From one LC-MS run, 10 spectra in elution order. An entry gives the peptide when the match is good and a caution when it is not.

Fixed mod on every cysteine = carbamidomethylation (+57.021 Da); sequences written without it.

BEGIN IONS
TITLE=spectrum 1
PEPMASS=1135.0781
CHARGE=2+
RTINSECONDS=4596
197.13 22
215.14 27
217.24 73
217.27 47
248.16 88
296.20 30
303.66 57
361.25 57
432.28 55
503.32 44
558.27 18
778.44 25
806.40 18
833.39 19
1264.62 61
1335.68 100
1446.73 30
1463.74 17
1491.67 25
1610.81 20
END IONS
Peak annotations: 197.13 -> b2-H2O, 215.14 -> b2, 248.16 -> y2, 296.20 -> b3-H2O, 361.25 -> y3, 432.28 -> y4, 503.32 -> y5, 558.27 -> b5, 778.44 -> y7, 806.40 -> b7, 1335.68 -> y12, 1446.73 -> y13-NH3, 1463.74 -> y13, 1491.67 -> b13, 1610.81 -> y14
Best candidate: ITVEDTFQAKDQDFQAALTK
Estimated confidence: 90%
Precursor error: +6.3 ppm | Protein's organism: Streptococcus mutans | Residues whose order the peaks leave open: I1-T2, V3-D5, A9-D13, F14-Q15, T19-K20

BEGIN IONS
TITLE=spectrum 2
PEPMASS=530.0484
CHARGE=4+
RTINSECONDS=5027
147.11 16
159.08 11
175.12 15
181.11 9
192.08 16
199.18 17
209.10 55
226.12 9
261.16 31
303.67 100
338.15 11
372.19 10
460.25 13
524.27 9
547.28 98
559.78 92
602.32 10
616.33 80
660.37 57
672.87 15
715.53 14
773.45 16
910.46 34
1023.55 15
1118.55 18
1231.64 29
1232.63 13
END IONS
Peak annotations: 147.11 -> y1, 159.08 -> int SA, 181.11 -> a2, 209.10 -> b2, 261.16 -> y2, 338.15 -> b3, 372.19 -> y3-NH3, 460.25 -> y4, 547.28 -> y5, 559.78 -> b10²⁺, 616.33 -> b11²⁺, 660.37 -> y6, 672.87 -> b12²⁺, 773.45 -> y7, 1118.55 -> b10, 1231.64 -> b11
Best candidate: AHEEGLRPLDLILISAQNK
Estimated confidence: 99%
Precursor error: +0.2 ppm | Protein's organism: Streptococcus mutans | Residues whose order the peaks leave open: A1-H2, E4-D10, A16-Q17

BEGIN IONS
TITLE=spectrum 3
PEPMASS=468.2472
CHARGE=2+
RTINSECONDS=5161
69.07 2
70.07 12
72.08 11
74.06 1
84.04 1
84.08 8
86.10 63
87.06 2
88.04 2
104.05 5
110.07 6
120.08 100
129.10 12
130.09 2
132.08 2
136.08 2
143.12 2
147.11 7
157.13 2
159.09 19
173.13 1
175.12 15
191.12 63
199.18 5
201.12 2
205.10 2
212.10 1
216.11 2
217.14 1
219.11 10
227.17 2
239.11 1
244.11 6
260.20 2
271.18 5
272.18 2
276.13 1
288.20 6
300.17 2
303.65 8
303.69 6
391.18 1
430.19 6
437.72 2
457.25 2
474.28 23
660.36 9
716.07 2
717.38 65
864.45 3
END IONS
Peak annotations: 86.10 -> imm. L/I, 120.08 -> imm. F, 159.09 -> imm. W, 175.12 -> y1, 191.12 -> a2, 205.10 -> int FG, 216.11 -> int GW-CO, 219.11 -> b2, 244.11 -> int GW, 271.18 -> y2-NH3, 272.18 -> int WI-CO, 276.13 -> b3, 288.20 -> y2, 300.17 -> int WI, 391.18 -> int FGW, 430.19 -> int GWW, 457.25 -> y3-NH3, 474.28 -> y3, 660.36 -> y4, 717.38 -> y5, 864.45 -> y6
Best candidate: AFGWWIR
Estimated confidence: 99%
Precursor error: -1.6 ppm | Protein's organism: Streptococcus mutans | Residues whose order the peaks leave open: none

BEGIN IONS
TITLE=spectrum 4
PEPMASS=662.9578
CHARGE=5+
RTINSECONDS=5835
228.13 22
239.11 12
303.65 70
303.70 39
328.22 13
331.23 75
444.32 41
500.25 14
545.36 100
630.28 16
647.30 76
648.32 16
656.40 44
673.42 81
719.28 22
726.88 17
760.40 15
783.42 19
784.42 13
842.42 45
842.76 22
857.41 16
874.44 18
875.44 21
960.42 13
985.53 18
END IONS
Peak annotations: 228.13 -> int IN, 239.11 -> int TH, 331.23 -> y3, 444.32 -> y4, 500.25 -> b4, 545.36 -> y5, 630.28 -> b5-NH3, 647.30 -> b5, 656.40 -> y6-NH3, 673.42 -> y6, 726.88 -> b12²⁺, 760.40 -> b6, 783.42 -> b13²⁺, 842.42 -> b22³⁺, 857.41 -> b7-NH3, 874.44 -> b7, 985.53 -> y18-NH3²⁺
Best candidate: KNQEFINIVTHQLLQSGKSDEDIQTILAK
Estimated confidence: 90%
Precursor error: -1.3 ppm | Protein's organism: Streptococcus mutans | Residues whose order the peaks leave open: K1-E4, I8-Q12, L14-D22, L27-K29

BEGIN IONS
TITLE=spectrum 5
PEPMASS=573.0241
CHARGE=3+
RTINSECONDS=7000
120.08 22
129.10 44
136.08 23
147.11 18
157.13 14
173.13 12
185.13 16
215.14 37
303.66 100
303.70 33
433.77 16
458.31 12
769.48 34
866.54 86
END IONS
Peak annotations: 129.10 -> y1-H2O, 147.11 -> y1, 157.13 -> a2, 185.13 -> b2, 433.77 -> y8²⁺, 769.48 -> y7, 866.54 -> y8
Best candidate: ALIIGGGIGVPPLLEVAK
Estimated confidence: 60%

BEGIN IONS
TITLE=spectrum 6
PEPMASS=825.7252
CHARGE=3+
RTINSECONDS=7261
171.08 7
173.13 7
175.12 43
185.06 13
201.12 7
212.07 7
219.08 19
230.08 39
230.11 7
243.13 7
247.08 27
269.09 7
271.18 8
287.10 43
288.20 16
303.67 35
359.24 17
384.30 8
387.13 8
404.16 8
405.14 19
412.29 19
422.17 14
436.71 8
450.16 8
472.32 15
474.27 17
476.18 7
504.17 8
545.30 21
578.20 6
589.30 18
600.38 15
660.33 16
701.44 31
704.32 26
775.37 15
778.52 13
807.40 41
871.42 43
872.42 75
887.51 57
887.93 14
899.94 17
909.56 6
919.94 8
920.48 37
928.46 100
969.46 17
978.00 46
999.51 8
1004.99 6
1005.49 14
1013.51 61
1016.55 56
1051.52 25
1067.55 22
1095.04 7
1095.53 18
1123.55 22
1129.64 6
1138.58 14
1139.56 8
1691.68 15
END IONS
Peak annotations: 175.12 -> y1, 219.08 -> a2, 247.08 -> b2, 271.18 -> y2-NH3, 288.20 -> y2, 545.30 -> y4, 660.33 -> y5, 807.40 -> y6, 920.48 -> y7, 1067.55 -> y8, 1138.58 -> y9
Best candidate: DMIEAGTFTQDQAFLFDEQIR
Estimated confidence: 90%
Precursor error: +4.6 ppm | Protein's organism: Streptococcus mutans | Residues whose order the peaks leave open: D1-M2, I3-Q12, E18-Q19

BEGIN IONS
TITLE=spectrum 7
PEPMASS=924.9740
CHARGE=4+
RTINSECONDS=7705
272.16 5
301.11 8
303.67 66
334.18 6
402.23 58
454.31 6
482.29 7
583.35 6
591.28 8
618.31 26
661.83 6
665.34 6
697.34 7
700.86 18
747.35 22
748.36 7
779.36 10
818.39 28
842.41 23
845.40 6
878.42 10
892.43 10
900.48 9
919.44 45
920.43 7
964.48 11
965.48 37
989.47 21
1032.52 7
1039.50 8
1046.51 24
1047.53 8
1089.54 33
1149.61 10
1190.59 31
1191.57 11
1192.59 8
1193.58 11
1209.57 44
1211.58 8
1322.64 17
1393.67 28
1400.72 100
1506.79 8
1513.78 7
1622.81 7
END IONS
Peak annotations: 272.16 -> int GLT, 334.18 -> b3, 402.23 -> y4, 482.29 -> int PITGL, 583.35 -> int PITGLT, 618.31 -> y6, 661.83 -> b12²⁺, 697.34 -> b13²⁺, 700.86 -> y14²⁺, 747.35 -> y7, 818.39 -> y8, 842.41 -> b8, 919.44 -> y9, 989.47 -> b9, 1032.52 -> y10, 1046.51 -> b10, 1089.54 -> y11, 1190.59 -> y12, 1191.57 -> b11-H2O, 1209.57 -> b11, 1322.64 -> b12, 1393.67 -> b13, 1400.72 -> y14, 1506.79 -> b14, 1513.78 -> y15, 1622.81 -> y31-H2O²⁺
Best candidate: SFVTQHAAFGYLALDYGLTQIPITGLTAESEPSAK
Estimated confidence: 99%
Precursor error: -1.5 ppm | Protein's organism: Streptococcus mutans | Residues whose order the peaks leave open: S1-V3, T4-A8, D15-Q20, P22-I23, S30-E31, P32-K35

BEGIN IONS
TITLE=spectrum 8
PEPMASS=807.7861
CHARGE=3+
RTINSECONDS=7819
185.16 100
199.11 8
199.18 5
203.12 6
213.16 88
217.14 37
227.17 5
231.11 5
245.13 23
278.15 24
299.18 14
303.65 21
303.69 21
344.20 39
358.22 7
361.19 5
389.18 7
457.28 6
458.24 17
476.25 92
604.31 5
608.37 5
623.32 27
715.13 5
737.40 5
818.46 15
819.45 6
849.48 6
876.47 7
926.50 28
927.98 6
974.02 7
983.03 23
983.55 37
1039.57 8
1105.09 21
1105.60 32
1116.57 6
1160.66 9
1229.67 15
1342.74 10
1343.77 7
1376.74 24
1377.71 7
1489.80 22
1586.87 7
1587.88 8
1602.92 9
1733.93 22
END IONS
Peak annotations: 185.16 -> a2, 199.11 -> int PT, 199.18 -> int LL-CO, 203.12 -> int VM-CO, 213.16 -> b2, 217.14 -> int ML-CO, 227.17 -> int LL, 231.11 -> int VM, 245.13 -> int ML, 278.15 -> y2, 303.65 -> y5-NH3²⁺, 344.20 -> b3, 358.22 -> int MLL, 361.19 -> y3-H2O, 457.28 -> b4, 458.24 -> y4-H2O, 476.25 -> y4, 623.32 -> y5, 737.40 -> b13²⁺, 818.46 -> y14²⁺, 849.48 -> y7, 926.50 -> y16²⁺, 974.02 -> y17-H2O²⁺, 983.03 -> y17²⁺, 1039.57 -> y18²⁺, 1105.09 -> y19²⁺, 1733.93 -> y15-NH3
Best candidate: LVMLLTDTTTIRDVLLFPTMK
Estimated confidence: 99%
Precursor error: -2.4 ppm | Protein's organism: Streptococcus mutans | Residues whose order the peaks leave open: L1-V2, T6-D7, T8-D13, P18-T19, M20-K21

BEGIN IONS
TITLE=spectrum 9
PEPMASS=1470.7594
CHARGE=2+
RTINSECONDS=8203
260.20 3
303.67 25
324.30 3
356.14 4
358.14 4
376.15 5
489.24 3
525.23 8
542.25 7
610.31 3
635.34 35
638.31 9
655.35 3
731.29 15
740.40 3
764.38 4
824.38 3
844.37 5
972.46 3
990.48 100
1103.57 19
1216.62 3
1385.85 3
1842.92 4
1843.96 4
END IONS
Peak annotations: 260.20 -> y2, 356.14 -> int PEE, 358.14 -> b4, 376.15 -> int PYD, 489.24 -> int PYDI, 525.23 -> b6-NH3, 542.25 -> b6, 635.34 -> y5, 638.31 -> b7-NH3, 655.35 -> b7, 731.29 -> int PEEPYD, 764.38 -> y6, 824.38 -> b8-NH3, 972.46 -> y8-H2O, 990.48 -> y8, 1103.57 -> y9, 1216.62 -> y10, 1842.92 -> y17
Best candidate: NAGDIALWSGIAAGADQIIIPEEPYDIK
Estimated confidence: 90%
Precursor error: +4.3 ppm | Protein's organism: Streptococcus mutans | Residues whose order the peaks leave open: N1-D4, I5-A6, W8-I11, A12-I18, P21-E22, P24-D26, I27-K28

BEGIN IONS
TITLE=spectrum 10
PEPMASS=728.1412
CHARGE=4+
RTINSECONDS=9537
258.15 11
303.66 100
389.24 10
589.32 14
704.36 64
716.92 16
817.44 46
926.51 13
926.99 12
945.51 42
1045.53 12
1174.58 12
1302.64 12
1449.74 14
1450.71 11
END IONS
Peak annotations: 258.15 -> y2-H2O, 389.24 -> y3, 589.32 -> y5, 704.36 -> b6, 817.44 -> b7, 945.51 -> b8, 1045.53 -> y9, 1174.58 -> y10, 1449.74 -> y12
Best candidate: DKFAEILQIFGVVFKEEVLDAEIEK
Estimated confidence: 90%
Precursor error: -4.0 ppm | Protein's organism: Streptococcus mutans | Residues whose order the peaks leave open: D1-I6, I9-V13, F14-K15, E17-D20, A21-E22, I23-K25

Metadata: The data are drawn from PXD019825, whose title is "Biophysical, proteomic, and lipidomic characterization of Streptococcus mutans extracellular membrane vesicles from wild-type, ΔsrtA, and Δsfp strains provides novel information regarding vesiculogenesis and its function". Source organism: Streptococcus mutans serotype C. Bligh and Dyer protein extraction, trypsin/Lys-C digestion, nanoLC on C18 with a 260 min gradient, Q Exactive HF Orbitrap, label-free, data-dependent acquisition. Experimental condition: material: cytoplasmic membrane; medium: Terleckyj defined medium; genotype: wild type. The peptides come from proteins digested with trypsin. Tandem mass spectra were obtained on Q Exactive HF.